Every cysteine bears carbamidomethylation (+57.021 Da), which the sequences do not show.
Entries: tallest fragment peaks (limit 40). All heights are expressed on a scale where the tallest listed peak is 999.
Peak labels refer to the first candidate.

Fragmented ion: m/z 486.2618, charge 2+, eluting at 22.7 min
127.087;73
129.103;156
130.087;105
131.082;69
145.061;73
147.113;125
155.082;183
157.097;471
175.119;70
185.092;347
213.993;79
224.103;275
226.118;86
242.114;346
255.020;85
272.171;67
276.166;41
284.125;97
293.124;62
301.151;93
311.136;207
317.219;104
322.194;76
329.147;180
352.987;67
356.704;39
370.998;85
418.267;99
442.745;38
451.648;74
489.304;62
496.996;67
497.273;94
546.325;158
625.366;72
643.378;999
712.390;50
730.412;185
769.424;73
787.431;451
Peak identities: y1 = 147.113, y3 = 317.219, y4 = 418.267, y5 = 489.304, y6 = 546.325, y7 = 643.378, y7²⁺ = 322.194, y8 = 730.412, y9 = 787.431, y10²⁺ = 442.745, b2 = 185.092, b3 = 242.114, b4 = 329.147, y1-H2O = 129.103, y1-NH3 = 130.087, y7-H2O = 625.366, y8-H2O²⁺ = 356.704, y9-H2O = 769.424, b3-H2O = 224.103, b4-H2O = 311.136, a2 = 157.097, a4 = 301.151, int. PG-CO = 127.087, int. GS = 145.061, int. PG = 155.082, int. PGA = 226.118, int. PGATGL = 497.273
Leading candidate: SPGSPGATGLK
Estimated probability: 99%
Modifications: none
Formula: C41H70N12O15
Bonds covered: 9 of 10
From protein: Macrophage receptor MARCO (MARCO, Q9UEW3)
Position in protein: 338-348
Species: Homo sapiens
Observed mass: 970.509 Da

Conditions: The biological source of the sample is Homo sapiens. Precursor fragmentation: HCD.